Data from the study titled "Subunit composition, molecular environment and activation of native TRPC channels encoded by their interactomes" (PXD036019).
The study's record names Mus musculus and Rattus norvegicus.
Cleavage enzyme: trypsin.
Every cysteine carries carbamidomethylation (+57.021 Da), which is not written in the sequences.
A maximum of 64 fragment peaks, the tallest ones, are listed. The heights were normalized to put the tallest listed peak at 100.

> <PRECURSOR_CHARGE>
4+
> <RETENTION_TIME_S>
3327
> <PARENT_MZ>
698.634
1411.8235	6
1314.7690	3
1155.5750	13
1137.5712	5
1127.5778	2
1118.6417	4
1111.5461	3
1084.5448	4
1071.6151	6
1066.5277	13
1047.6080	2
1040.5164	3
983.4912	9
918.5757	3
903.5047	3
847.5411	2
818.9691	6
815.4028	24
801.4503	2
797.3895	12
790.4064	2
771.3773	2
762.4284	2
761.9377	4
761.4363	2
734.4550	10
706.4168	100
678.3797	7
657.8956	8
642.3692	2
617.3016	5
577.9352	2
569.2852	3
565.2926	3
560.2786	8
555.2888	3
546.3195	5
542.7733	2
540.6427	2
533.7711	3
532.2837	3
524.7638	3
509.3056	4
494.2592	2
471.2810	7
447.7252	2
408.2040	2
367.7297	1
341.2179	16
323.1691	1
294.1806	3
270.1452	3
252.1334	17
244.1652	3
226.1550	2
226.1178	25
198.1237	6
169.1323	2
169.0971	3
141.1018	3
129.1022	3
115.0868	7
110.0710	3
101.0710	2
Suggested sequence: (-17.03)-QPTLHGPTPATAPQPPVAEALPKPAPPK
Estimated confidence: secure, 99%
Lower-ranked matches: none close
Modified residues: cyclisation to pyroglutamate on the N-terminus
Intensity explained: 89%
Cleavages seen: 16 of 27
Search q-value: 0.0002
From protein: Protein piccolo (Pclo, Q9QYX7)
Protein's organism: Mus musculus
Measured neutral mass: 2790.507 Da
Order not fixed by the main ion series: Q1-H5, P7-T8, P9-A10, P13-Q14, P16-V17, P22-K23, P24-A25, P27-K28
Marked peaks: 244.1652 y2, 341.2179 y3, 509.3056 y5, 734.4550 y7, 367.7297 y7 2+, 847.5411 y8, 918.5757 y9, 1047.6080 y10, 1118.6417 y11, 1314.7690 y13, 657.8956 y13 2+, 1411.8235 y14, 706.4168 y14 2+, 471.2810 y14 3+, 818.9691 y16 2+, 546.3195 y16 3+, 560.2786 b5, 617.3016 b6, 815.4028 b8, 408.2040 b8 2+, 983.4912 b10, 1084.5448 b11, 542.7733 b11 2+, 1155.5750 b12, 129.1022 y1-H2O, 226.1550 y2-H2O, 761.4363 y15-H2O 2+, 761.9377 y15-NH3 2+, 797.3895 b8-H2O, 447.7252 b9-H2O 2+, 1066.5277 b11-H2O, 533.7711 b11-H2O 2+, 1137.5712 b12-H2O, 569.2852 b12-H2O 2+, 532.2837 a5, 1127.5778 a12, 141.1018 internal PA-CO, 169.0971 internal PA, 198.1237 internal PQ-CO, 226.1178 internal PQ, 252.1334 internal TPA-H2O, 270.1452 internal TPA, 294.1806 internal PPV, 323.1691 internal PQP, 494.2592 internal PPVAE, 565.2926 internal PPVAEA, 101.0710 Q immonium, 110.0710 H immonium, 762.4284 y15-NH3 2+ M+1